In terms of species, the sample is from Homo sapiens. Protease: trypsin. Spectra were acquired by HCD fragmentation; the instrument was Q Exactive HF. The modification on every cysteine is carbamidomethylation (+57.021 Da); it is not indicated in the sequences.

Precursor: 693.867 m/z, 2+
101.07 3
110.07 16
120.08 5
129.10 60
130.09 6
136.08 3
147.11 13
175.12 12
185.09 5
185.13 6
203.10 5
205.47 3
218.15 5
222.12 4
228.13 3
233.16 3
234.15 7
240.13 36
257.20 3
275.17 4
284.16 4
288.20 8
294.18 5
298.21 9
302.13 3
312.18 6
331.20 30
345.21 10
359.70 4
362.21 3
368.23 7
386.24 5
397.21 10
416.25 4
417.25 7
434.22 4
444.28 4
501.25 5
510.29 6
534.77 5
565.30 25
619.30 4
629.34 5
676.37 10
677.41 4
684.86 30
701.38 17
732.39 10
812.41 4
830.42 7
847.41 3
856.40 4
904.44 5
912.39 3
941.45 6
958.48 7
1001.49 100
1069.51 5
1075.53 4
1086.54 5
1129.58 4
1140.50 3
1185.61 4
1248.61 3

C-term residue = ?
That is arginine (R).

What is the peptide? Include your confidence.
EKKPGDLSDELR, very strong, 99%

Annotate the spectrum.
- y1, 175.12
- b2-H2O, 240.13
- int(KK), 257.20
- y2, 288.20
- b3-H2O, 368.23
- b3, 386.24
- y3, 417.25
- y9++, 501.25
- y10++, 565.30
- y5, 619.30
- y11++, 629.34
- precursor-H2O++, 684.86
- y6, 732.39
- y7, 847.41
- y8, 904.44
- y9, 1001.49
- y10, 1129.58

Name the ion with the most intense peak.
That's y9 at m/z 1001.49, in other words the last 9 residues (PGDLSDELR), charge 1+.